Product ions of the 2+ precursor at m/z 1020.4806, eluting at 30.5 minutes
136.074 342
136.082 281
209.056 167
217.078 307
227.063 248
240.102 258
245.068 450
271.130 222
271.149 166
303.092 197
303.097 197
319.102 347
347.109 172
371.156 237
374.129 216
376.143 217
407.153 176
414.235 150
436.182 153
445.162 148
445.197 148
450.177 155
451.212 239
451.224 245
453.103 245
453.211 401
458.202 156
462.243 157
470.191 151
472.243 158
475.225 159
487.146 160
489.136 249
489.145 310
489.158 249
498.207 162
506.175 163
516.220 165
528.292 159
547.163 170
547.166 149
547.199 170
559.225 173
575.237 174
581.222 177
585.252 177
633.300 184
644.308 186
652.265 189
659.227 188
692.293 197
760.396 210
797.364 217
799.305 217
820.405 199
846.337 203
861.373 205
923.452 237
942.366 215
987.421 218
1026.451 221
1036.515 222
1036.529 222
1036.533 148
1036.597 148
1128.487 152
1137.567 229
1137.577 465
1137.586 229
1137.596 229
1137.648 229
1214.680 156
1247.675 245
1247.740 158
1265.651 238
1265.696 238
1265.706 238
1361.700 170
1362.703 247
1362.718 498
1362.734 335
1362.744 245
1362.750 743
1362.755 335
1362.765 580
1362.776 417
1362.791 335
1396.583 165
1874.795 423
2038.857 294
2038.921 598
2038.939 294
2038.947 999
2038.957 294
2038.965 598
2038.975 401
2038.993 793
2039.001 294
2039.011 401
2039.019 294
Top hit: [+42.0106]-MEDEMPKTLYVGNLSRD (highly likely, 90%)
PTMs: acetylation on the N-terminus
Elemental formula: C86H138N22O31S2
Calculated monoisotopic mass: 2038.9340 Da
Precursor mass error: +6.2 ppm
Backbone bonds with an ion: 8 of 16
From protein: Cytotoxic granule associated RNA binding protein TIA1 (TIA1, P31483)
Precursor neutral mass: 2038.947 Da
Identified fragments: 760.396 y7; 923.452 y8; 462.243 y8++; 1036.533 y9; 1137.586 y10; 1265.696 y11; 1362.734 y12; 303.097 b2; 547.166 b4; 472.243 y4-H2O; 644.308 y6-NH3; 1247.675 y11-H2O; 136.074 Y immonium

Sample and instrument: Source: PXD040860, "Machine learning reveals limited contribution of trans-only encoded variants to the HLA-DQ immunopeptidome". The sample comes from Homo sapiens. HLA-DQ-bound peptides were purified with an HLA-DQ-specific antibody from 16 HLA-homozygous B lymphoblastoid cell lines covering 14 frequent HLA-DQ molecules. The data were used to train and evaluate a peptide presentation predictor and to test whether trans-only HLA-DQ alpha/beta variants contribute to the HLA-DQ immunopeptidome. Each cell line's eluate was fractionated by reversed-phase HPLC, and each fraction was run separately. The sample: run type: fraction series; strain: IHW09075; material: HLA-homozygous B lymphoblastoid cells; medium: RPMI with 15% fetal bovine serum and sodium pyruvate; extract: HLA-DQ-bound peptides (SPVL3 antibody affinity eluate); fraction: RP-HPLC fraction 23. Protease: none. Recorded on TripleTOF 5600.